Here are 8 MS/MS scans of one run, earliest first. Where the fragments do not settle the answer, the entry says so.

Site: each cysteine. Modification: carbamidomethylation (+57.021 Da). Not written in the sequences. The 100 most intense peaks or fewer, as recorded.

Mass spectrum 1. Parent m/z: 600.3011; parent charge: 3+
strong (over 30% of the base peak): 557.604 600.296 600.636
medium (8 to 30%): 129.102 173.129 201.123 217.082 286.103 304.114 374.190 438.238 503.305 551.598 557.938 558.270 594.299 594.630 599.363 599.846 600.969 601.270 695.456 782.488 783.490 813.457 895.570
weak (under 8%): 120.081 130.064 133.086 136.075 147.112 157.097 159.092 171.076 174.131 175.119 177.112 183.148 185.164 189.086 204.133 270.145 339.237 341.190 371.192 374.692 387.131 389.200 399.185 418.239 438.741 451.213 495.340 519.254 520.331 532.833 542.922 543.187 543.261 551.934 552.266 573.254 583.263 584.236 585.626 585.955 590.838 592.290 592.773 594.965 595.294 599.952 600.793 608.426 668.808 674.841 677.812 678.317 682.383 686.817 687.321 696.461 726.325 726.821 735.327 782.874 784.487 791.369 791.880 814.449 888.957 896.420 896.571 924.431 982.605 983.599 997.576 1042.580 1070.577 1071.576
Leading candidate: no reliable match

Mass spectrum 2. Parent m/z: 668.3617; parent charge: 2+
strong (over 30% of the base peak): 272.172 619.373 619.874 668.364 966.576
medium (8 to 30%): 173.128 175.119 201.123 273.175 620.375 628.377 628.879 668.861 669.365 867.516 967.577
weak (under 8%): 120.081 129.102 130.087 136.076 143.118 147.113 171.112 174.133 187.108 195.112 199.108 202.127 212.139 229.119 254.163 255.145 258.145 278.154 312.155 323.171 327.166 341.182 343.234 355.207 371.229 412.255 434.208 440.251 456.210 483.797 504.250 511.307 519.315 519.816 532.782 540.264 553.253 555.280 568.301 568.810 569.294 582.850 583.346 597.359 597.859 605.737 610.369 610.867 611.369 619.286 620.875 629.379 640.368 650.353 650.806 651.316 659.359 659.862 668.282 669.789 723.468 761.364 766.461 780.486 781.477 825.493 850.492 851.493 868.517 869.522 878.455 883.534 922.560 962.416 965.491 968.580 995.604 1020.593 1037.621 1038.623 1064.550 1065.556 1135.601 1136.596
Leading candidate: TVAVSGLVRT[+79.9663]PR
Conf.: 99%
Intensity explained: 86%
Marked peaks: 143.118 [internal-VA-28], 171.112 [internal-VA], 173.128 [a2], 174.133 [a2 iso1], 175.119 [y1], 187.108 [internal-VS], 201.123 [b2], 202.127 [b2 iso1], 254.163 [y2-18], 255.145 [y2-17], 258.145 [internal-AVS], 272.172 [y2], 273.175 [y2 iso1], 343.234 [a4], 355.207 [y3-98], 371.229 [b4], 440.251 [b5-18], 483.797 [b10-98^2+], 511.307 [y4-98], 519.315 [y10-98^2+], 519.816 [y10-98^2+ iso1], 532.782 [b10^2+], 568.301 [y10^2+], 610.369 [y5-98], 611.369 [y5-98 iso1], 619.373 [parent-98^2+], 619.874 [parent-98^2+ iso1], 620.375 [parent-98^2+ iso2], 620.875 [parent-98^2+ iso3], 628.377 [b7], 629.379 [b7 iso1], 659.359 [parent-18^2+], 659.862 [parent-18^2+ iso1], 668.364 [parent^2+], 668.861 [parent^2+ iso1], 669.365 [parent^2+ iso2], 723.468 [y6-98], 780.486 [y7-98], 867.516 [y8-98], 868.517 [y8-98 iso1], 869.522 [y8-98 iso2], 878.455 [y7], 883.534 [b9], 965.491 [y8], 966.576 [b10-98], 967.577 [b10-98 iso1], 968.580 [b10-98 iso2], 1037.621 [y10-98], 1038.623 [y10-98 iso1], 1064.550 [b10], 1065.556 [b10 iso1], 1135.601 [y10], 1136.596 [y10 iso1]

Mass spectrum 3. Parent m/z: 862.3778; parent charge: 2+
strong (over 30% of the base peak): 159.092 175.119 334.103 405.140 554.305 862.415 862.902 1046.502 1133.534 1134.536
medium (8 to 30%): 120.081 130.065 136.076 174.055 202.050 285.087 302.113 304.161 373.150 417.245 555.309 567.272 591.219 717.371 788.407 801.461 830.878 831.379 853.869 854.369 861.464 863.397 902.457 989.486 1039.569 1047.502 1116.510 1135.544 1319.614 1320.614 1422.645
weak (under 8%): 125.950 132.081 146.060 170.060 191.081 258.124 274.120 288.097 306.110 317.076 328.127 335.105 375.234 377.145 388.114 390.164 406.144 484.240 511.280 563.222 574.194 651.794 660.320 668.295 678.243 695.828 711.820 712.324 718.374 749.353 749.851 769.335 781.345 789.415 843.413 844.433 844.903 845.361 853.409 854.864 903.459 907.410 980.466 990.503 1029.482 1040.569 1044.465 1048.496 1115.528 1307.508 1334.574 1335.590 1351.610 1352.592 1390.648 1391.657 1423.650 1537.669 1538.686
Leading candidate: WDAW[+31.9898]SGSNAYHIER
Conf.: 45%
Other contenders: anything else, probability 55%
Marked peaks: 136.076 [Imm-Y], 159.092 [Imm-W], 175.119 [y1], 274.120 [a2], 288.097 [internal-W[+31.9898]S-18], 302.113 [b2], 304.161 [y2], 306.110 [internal-W[+31.9898]S], 373.150 [b3], 377.145 [internal-AW[+31.9898]S], 405.140 [internal-DAW[+31.9898]], 406.144 [internal-DAW[+31.9898] iso1], 417.245 [y3], 554.305 [y4], 555.309 [y4 iso1], 563.222 [a4], 567.272 [y10^2+], 591.219 [b4], 678.243 [b5], 711.820 [y12^2+], 712.324 [y12^2+ iso1], 717.371 [y5], 718.374 [y5 iso1], 769.335 [y13^2+], 788.407 [y6], 789.415 [y6 iso1], 853.869 [parent-17^2+], 854.369 [parent-17^2+ iso1], 854.864 [parent-17^2+ iso2], 902.457 [y7], 903.459 [y7 iso1], 989.486 [y8], 1029.482 [y9-17], 1046.502 [y9], 1047.502 [y9 iso1], 1115.528 [y10-18], 1116.510 [y10-17], 1133.534 [y10], 1134.536 [y10 iso1], 1135.544 [y10 iso2], 1307.508 [b11], 1334.574 [y11-17], 1351.610 [y11], 1422.645 [y12], 1423.650 [y12 iso1], 1537.669 [y13]

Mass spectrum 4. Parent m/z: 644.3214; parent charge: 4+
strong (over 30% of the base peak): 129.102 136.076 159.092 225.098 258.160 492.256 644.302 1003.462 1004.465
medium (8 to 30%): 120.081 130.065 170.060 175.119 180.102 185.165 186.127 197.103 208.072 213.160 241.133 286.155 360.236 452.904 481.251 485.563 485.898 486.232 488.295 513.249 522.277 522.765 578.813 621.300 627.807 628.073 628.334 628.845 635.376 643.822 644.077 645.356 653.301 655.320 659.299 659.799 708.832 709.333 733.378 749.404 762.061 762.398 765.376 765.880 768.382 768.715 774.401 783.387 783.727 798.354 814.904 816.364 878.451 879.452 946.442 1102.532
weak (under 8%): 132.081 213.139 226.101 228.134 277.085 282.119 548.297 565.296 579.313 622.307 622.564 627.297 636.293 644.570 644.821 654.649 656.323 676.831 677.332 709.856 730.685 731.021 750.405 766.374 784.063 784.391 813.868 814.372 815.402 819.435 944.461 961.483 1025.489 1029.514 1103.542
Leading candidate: SHGGLGGSYKVIVYEM[+15.9949]ENFQGKR via the M+2 peak
Conf.: 99%
Intensity explained: 39%; Protein's organism: Bos taurus
Marked peaks: 120.081 [Imm-F], 136.076 [Imm-Y], 175.119 [y1], 197.103 [a2], 225.098 [b2], 226.101 [b2 iso1], 228.134 [internal-GGL], 282.119 [b3], 360.236 [y3], 481.251 [y8-64^2+], 488.295 [y4], 513.249 [y8^2+], 578.813 [b12^2+], 579.313 [b12^2+ iso1], 627.297 [y10-64^2+], 643.822 [parent^4+], 644.077 [parent^4+ iso1], 653.301 [b8], 659.299 [y10^2+], 659.799 [y10^2+ iso1], 676.831 [y11-64^2+], 677.332 [y11-64^2+ iso1], 708.832 [y11^2+], 709.333 [y11^2+ iso1], 733.378 [y12-64^2+], 749.404 [y6], 750.405 [y6 iso1], 765.376 [y12^2+], 765.880 [y12^2+ iso1], 774.401 [b15^2+], 783.387 [y21^3+], 783.727 [y21^3+ iso1], 784.063 [y21^3+ iso2], 784.391 [y21^3+ iso3], 798.354 [b9-18], 814.904 [y13^2+], 815.402 [y13^2+ iso1], 816.364 [b9], 878.451 [y7], 879.452 [y7 iso1], 944.461 [b10], 961.483 [y8-64], 1025.489 [y8]

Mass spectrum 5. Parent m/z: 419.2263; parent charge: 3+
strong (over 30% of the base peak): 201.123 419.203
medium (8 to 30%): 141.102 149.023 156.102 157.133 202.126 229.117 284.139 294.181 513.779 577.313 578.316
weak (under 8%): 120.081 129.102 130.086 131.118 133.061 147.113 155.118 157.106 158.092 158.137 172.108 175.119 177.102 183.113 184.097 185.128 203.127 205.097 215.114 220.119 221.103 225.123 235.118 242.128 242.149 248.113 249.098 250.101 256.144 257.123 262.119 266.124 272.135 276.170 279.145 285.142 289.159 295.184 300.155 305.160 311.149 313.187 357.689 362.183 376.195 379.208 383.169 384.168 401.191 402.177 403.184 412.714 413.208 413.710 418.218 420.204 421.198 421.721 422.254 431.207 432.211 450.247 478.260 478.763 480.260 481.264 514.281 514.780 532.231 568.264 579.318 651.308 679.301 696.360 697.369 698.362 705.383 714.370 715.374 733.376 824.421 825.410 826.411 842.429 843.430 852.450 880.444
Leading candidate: DIAIQHPWFK via the M+1 peak
Conf.: 99%
Intensity explained: 66%; Protein's organism: Bos taurus
Marked peaks: 120.081 [Imm-F], 129.102 [y1-18], 130.086 [y1-17], 147.113 [y1], 157.133 [internal-IA-28], 158.137 [internal-IA-28 iso1], 185.128 [internal-IA], 201.123 [a2], 202.126 [a2 iso1], 203.127 [a2 iso2], 229.117 [b2], 235.118 [internal-HP], 242.149 [internal-IQ], 256.144 [internal-PW-28], 266.124 [internal-QH], 276.170 [y2-18], 284.139 [internal-PW], 285.142 [internal-PW iso1], 289.159 [y4^2+], 294.181 [y2], 295.184 [y2 iso1], 300.155 [b3], 313.187 [internal-AIQ], 357.689 [y5^2+], 379.208 [internal-IQH], 413.208 [y6-17^2+], 413.710 [y6-17^2+ iso1], 421.198 [internal-HPW], 421.721 [y6^2+], 431.207 [internal-PWF], 432.211 [internal-PWF iso1], 450.247 [internal-AIQH], 478.260 [y7^2+], 478.763 [y7^2+ iso1], 480.260 [y3], 481.264 [y3 iso1], 513.779 [y8^2+], 514.281 [y8^2+ iso1], 514.780 [y8^2+ iso2], 568.264 [internal-HPWF], 577.313 [y4], 578.316 [y4 iso1], 579.318 [y4 iso2], 714.370 [y5], 715.374 [y5 iso1], 825.410 [y6-17], 826.411 [y6-17 iso1], 842.429 [y6], 843.430 [y6 iso1]

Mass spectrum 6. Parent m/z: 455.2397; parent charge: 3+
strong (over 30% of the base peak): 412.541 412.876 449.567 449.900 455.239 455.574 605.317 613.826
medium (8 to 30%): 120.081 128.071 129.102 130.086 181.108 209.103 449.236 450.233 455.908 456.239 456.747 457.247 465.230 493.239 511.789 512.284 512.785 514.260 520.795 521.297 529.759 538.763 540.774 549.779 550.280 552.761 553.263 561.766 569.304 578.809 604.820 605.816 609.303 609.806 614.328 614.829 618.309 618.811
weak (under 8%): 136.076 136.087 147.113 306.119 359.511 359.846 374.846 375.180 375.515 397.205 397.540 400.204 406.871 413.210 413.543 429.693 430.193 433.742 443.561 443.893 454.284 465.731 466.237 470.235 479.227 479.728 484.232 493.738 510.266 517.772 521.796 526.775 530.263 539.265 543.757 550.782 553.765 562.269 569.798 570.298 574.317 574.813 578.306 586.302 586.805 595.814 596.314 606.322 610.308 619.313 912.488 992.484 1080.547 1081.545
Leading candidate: no peptide assigned

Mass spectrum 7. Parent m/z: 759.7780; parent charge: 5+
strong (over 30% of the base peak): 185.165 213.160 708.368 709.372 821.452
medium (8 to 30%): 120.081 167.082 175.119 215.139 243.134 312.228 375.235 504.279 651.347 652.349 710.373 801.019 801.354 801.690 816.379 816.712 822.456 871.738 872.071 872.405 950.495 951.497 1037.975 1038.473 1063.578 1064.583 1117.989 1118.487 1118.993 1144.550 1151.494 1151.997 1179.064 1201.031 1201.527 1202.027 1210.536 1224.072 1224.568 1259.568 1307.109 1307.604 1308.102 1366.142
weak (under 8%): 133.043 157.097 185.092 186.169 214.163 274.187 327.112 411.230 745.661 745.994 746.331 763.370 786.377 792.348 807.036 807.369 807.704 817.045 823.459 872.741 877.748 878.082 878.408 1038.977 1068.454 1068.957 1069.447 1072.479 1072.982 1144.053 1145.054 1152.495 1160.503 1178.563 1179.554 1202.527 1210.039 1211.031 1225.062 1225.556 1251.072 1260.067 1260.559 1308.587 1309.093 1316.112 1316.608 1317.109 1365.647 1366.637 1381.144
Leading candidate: IVVWDEEGFQGRRHEFTAECPSVLELGFETVR via the M+2 peak
Conf.: 90%
Intensity explained: 65%; Protein's organism: Bos taurus
Marked peaks: 120.081 [Imm-F], 133.043 [Imm-C(cam)], 157.097 [internal-PS-28], 167.082 [internal-PS-18], 175.119 [y1], 185.092 [internal-PS], 185.165 [a2], 186.169 [a2 iso1], 213.160 [b2], 214.163 [b2 iso1], 215.139 [internal-LE-28], 243.134 [internal-LE], 274.187 [y2], 312.228 [b3], 375.235 [y3], 411.230 [y7^2+], 504.279 [y4], 651.347 [y5], 652.349 [y5 iso1], 708.368 [y6], 709.372 [y6 iso1], 710.373 [y6 iso2], 816.379 [b20^3+], 816.712 [b20^3+ iso1], 817.045 [b20^3+ iso2], 821.452 [y7], 822.456 [y7 iso1], 823.459 [y7 iso2], 877.748 [b22^3+], 878.082 [b22^3+ iso1], 950.495 [y8], 951.497 [y8 iso1], 1063.578 [y9], 1064.583 [y9 iso1], 1144.053 [b19^2+], 1144.550 [b19^2+ iso1], 1145.054 [b19^2+ iso2], 1224.072 [b20^2+], 1224.568 [b20^2+ iso1], 1225.062 [b20^2+ iso2], 1225.556 [b20^2+ iso3], 1307.109 [b22-18^2+], 1307.604 [b22-18^2+ iso1], 1308.102 [b22-18^2+ iso2], 1316.112 [b22^2+], 1316.608 [b22^2+ iso1], 1317.109 [b22^2+ iso2], 1365.647 [b23^2+], 1366.142 [b23^2+ iso1], 1366.637 [b23^2+ iso2]

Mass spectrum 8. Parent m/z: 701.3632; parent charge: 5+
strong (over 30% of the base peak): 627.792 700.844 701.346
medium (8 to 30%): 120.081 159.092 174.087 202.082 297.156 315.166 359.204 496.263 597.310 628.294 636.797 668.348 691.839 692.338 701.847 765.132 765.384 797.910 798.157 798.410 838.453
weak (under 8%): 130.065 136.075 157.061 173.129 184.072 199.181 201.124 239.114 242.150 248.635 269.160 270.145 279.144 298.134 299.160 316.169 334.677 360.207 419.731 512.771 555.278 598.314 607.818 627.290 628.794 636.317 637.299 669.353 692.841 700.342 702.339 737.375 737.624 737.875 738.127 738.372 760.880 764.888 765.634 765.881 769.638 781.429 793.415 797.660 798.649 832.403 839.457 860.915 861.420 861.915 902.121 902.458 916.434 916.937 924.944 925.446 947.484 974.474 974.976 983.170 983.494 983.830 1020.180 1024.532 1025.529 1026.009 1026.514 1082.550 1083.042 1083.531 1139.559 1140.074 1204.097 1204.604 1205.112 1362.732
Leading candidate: NSILQGSVHTGFSLLVQGHMEELWGLATHPSR via the M+1 peak
Conf.: 98%
Intensity explained: 36%; Protein's organism: Bos taurus
Marked peaks: 120.081 [Imm-F], 159.092 [Imm-W], 173.129 [internal-SI-28], 174.087 [a2], 184.072 [b2-18], 201.124 [internal-SI], 202.082 [b2], 239.114 [internal-HT], 242.150 [internal-LQ], 248.635 [y4^2+], 297.156 [b3-18], 299.160 [y5^2+], 315.166 [b3], 316.169 [b3 iso1], 334.677 [y6^2+], 359.204 [y3], 360.207 [y3 iso1], 419.731 [y8^2+], 496.263 [y4], 512.771 [y9^2+], 597.310 [y5], 598.314 [y5 iso1], 668.348 [y6], 669.353 [y6 iso1], 781.429 [y7], 832.403 [y14^2+], 838.453 [y8], 839.457 [y8 iso1], 860.915 [y15^2+], 861.420 [y15^2+ iso1], 861.915 [y15^2+ iso2], 916.434 [y16-17^2+], 916.937 [y16-17^2+ iso1], 924.944 [y16^2+], 925.446 [y16^2+ iso1], 974.474 [y17^2+], 974.976 [y17^2+ iso1], 1024.532 [y9], 1025.529 [y9 iso1]

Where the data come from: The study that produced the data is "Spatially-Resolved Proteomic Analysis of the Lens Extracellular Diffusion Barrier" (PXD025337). Organism: Bos taurus. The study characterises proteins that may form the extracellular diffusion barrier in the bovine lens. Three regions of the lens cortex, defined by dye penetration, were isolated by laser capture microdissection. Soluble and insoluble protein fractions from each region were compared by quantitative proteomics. Conditions of this sample: material: lens cortex (laser capture microdissected). Protease used: trypsin. Fragmentation was carried out by HCD, with Q Exactive Plus as the instrument.